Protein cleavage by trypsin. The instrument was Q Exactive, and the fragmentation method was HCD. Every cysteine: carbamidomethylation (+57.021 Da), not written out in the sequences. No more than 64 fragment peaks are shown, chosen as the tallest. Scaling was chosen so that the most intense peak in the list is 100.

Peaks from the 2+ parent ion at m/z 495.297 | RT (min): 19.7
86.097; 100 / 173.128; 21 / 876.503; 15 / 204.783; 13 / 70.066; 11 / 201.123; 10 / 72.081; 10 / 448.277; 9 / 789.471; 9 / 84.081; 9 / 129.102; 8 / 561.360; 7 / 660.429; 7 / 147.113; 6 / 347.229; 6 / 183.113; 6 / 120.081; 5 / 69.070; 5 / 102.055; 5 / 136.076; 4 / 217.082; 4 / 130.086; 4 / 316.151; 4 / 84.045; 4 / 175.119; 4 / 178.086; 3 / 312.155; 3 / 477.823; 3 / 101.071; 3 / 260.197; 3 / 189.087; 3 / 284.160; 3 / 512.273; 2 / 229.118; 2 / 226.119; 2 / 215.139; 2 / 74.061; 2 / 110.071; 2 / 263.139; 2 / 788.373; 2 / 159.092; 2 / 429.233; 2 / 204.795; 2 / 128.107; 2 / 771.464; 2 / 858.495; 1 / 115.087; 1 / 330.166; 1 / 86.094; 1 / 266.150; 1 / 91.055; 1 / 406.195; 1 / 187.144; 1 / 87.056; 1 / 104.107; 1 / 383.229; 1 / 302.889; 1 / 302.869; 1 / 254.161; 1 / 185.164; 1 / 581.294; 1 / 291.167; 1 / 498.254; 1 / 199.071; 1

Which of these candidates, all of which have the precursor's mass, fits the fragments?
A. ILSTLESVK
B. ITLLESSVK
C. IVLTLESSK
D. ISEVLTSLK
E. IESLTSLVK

ISEVLTSLK, candidate D. The b and y ion matches total 2 for A, 3 for B, 2 for C, 11 for D and 4 for E.

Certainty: 99%
Interpreted peaks: {"72.081": "imm. V", "74.061": "imm. T", "84.045": "imm. E-H2O", "84.081": "imm. K-NH3", "86.097": "imm. L/I", "102.055": "imm. E", "129.102": "y1-H2O", "130.086": "y1-NH3", "147.113": "y1", "173.128": "a2", "183.113": "b2-H2O", "187.144": "LT-CO internal", "189.087": "TS internal", "199.071": "SE-H2O internal", "201.123": "b2", "215.139": "LT internal", "217.082": "SE internal", "229.118": "EV internal", "260.197": "y2", "312.155": "b3-H2O", "316.151": "SEV internal", "330.166": "b3", "347.229": "y3", "429.233": "b4", "448.277": "y4", "561.360": "y5", "660.429": "y6", "771.464": "y7-H2O", "789.471": "y7", "858.495": "y8-H2O", "876.503": "y8"}